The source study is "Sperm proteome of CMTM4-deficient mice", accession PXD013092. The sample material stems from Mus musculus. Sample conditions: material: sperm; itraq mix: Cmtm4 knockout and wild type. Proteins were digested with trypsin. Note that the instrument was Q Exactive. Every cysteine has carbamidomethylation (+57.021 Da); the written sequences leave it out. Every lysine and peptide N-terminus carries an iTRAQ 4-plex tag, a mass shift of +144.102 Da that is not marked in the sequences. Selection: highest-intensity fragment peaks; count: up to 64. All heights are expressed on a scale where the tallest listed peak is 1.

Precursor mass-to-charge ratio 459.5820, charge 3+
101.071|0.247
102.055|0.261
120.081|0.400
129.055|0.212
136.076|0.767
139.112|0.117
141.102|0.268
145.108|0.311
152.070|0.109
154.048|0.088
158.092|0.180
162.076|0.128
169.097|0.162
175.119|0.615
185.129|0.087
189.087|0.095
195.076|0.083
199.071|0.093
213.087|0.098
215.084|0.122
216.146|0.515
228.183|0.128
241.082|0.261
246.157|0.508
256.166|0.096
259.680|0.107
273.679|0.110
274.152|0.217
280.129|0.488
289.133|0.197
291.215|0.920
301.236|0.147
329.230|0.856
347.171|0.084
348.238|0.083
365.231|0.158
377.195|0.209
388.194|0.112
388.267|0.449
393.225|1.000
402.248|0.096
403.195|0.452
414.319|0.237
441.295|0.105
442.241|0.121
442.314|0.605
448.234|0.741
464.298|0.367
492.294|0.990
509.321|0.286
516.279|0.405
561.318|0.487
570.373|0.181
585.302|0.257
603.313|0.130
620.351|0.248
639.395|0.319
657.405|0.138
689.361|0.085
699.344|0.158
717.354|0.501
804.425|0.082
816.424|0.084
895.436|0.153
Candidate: EELSNVLAAMR
ID confidence: 99%
Modifications: only the fixed ones | Theoretical neutral mass: 1375.7251 Da | Share of listed intensity explained: 32% | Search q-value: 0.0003 | From protein: Large ribosomal subunit protein eL36 (Rpl36, P47964)
Peak labels:
101.071|0.247 ?
102.055|0.261 E immonium
120.081|0.400 ?
129.055|0.212 ?
136.076|0.767 ?
139.112|0.117 ?
141.102|0.268 ?
145.108|0.311 cleaved tag
152.070|0.109 ?
154.048|0.088 ?
158.092|0.180 y1-NH3
162.076|0.128 ?
169.097|0.162 ?
175.119|0.615 y1
185.129|0.087 ?
189.087|0.095 ?
195.076|0.083 ?
199.071|0.093 ?
213.087|0.098 ?
215.084|0.122 ?
216.146|0.515 ?
228.183|0.128 ?
241.082|0.261 ?
246.157|0.508 a1
256.166|0.096 int LAA
259.680|0.107 ?
273.679|0.110 ?
274.152|0.217 b1
280.129|0.488 ?
289.133|0.197 y2-NH3
291.215|0.920 ?
301.236|0.147 ?
329.230|0.856 ?
347.171|0.084 ?
348.238|0.083 ?
365.231|0.158 ?
377.195|0.209 y3
388.194|0.112 ?
388.267|0.449 ?
393.225|1.000 ?
402.248|0.096 ?
403.195|0.452 b2
414.319|0.237 ?
441.295|0.105 ?
442.241|0.121 ?
442.314|0.605 ?
448.234|0.741 y4
464.298|0.367 ?
492.294|0.990 ?
509.321|0.286 ?
516.279|0.405 b3
561.318|0.487 y5
570.373|0.181 ?
585.302|0.257 b4-H2O
603.313|0.130 b4
620.351|0.248 ?
639.395|0.319 ?
657.405|0.138 ?
689.361|0.085 a5
699.344|0.158 b5-H2O
717.354|0.501 b5
804.425|0.082 ?
816.424|0.084 b6
895.436|0.153 ?